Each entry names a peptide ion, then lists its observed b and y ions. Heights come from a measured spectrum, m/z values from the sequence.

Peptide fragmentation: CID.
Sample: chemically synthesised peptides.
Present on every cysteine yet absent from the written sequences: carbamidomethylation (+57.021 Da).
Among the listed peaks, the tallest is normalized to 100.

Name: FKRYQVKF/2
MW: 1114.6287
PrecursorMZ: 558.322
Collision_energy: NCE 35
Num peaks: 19
166.086 6 y1
276.171 2 b2
294.181 5 y2
298.171 1 b4^2+
362.200 1 b5^2+
393.250 9 y3
411.735 8 b6^2+
420.740 2 y6^2+
432.272 4 b3
475.782 100 b7^2+
484.787 27 y7^2+
521.308 3 y4
595.335 2 b4
684.372 2 y5
723.394 7 b5
822.462 25 b6
840.473 6 y6
950.557 7 b7
968.568 1 y7

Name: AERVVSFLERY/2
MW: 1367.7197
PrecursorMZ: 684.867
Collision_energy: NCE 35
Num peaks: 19
321.682 2 b6^2+
338.182 20 y2
357.188 15 b3
456.257 5 b4
457.243 7 y7^2+
467.225 5 y3
555.325 12 b5
580.309 15 y4
584.827 100 y9^2+
594.330 54 b10^2+
642.357 10 b6
649.349 10 y10^2+
727.377 12 y5
789.425 15 b7
814.409 29 y6
902.509 27 b8
913.478 32 y7
1012.546 34 y8
1031.552 44 b9

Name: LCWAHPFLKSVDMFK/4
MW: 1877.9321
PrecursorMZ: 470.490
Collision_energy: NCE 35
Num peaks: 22
274.122 9 b2
320.162 2 y5^2+
334.652 2 b5^2+
363.678 1 y6^2+
404.555 34 y10^3+
425.222 3 y3
450.241 7 y11^3+
456.713 1 b7^2+
460.201 1 b3
485.580 2 b12^3+
531.238 13 b4
535.946 100 y13^3+
540.249 3 y4
577.302 2 b9^2+
578.283 2 b14^3+
589.290 72 y14^3+
606.328 16 y10^2+
639.317 1 y5
668.297 5 b5
674.858 6 y11^2+
710.376 6 y12^2+
726.349 3 y6

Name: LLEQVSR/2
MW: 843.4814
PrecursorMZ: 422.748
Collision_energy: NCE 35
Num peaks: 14
175.119 4 y1
227.175 32 b2
245.143 2 y4^2+
262.151 12 y2
309.664 6 y5^2+
356.218 6 b3
361.219 8 y3
366.206 4 y6^2+
484.277 3 b4
489.278 17 y4
583.345 7 b5
618.321 100 y5
670.377 2 b6
731.405 6 y6

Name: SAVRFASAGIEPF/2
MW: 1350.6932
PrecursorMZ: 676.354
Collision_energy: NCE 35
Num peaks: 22
263.139 48 y2
392.182 12 y3
414.246 4 b4
424.225 2 b9^2+
480.767 3 b10^2+
545.288 18 b11^2+
547.785 1 y10^2+
561.314 3 b5
562.287 8 y5
593.814 8 b12^2+
597.319 4 y11^2+
632.352 17 b6
633.324 10 y6
719.383 8 b7
720.356 10 y7
790.421 17 b8
791.393 5 y8
847.442 4 b9
938.462 3 y9
960.526 46 b10
1089.569 100 b11
1094.563 1 y10

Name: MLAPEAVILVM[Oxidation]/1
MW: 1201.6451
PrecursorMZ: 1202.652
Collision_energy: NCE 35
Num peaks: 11
491.290 5 y4
542.264 4 b5
590.358 2 y5
613.301 5 b6
661.395 2 y6
712.370 35 b7
825.454 66 b8
887.491 29 y8
938.538 69 b9
958.528 8 y9
1037.606 100 b10

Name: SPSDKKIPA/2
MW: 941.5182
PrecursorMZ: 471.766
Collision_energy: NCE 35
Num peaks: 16
185.092 7 b2
187.108 92 y2
272.124 2 b3
278.694 3 y5^2+
300.192 9 y3
378.716 3 b7^2+
379.724 48 y7^2+
387.151 13 b4
427.243 27 b8^2+
428.287 27 y4
515.246 7 b5
556.382 14 y5
643.341 19 b6
671.409 8 y6
756.425 100 b7
758.441 13 y7

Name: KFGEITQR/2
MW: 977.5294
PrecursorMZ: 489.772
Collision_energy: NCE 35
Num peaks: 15
175.119 4 y1
231.621 9 b4^2+
259.158 5 y4^2+
276.171 8 b2
303.178 2 y2
404.225 13 y3
425.725 4 y7^2+
462.235 4 b4
517.309 20 y4
575.319 3 b5
646.352 6 y5
676.366 2 b6
703.373 78 y6
804.425 3 b7
850.442 100 y7

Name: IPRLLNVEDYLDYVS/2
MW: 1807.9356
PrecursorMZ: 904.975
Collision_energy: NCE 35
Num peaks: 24
367.245 4 b3
368.182 2 y3
480.329 6 b4
593.413 8 b5
596.293 1 y5
607.332 4 b10^2+
663.874 3 b11^2+
707.456 7 b6
759.356 4 y6
799.907 1 y13^2+
802.920 58 b13^2+
806.525 15 b7
848.433 5 y14^2+
852.454 100 b14^2+
935.567 12 b8
1003.425 2 y8
1050.594 17 b9
1213.658 15 b10
1216.537 2 y10
1326.742 18 b11
1329.621 4 y11
1441.769 16 b12
1442.705 10 y12
1604.832 5 b13

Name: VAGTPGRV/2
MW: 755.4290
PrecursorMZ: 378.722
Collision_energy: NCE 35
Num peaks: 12
171.113 31 b2
214.634 2 y4^2+
228.134 3 b3
293.669 2 y6^2+
320.182 7 b7^2+
329.182 54 b4
331.209 1 y3
428.262 100 y4
529.309 4 y5
586.331 84 y6
639.357 2 b7
657.368 9 y7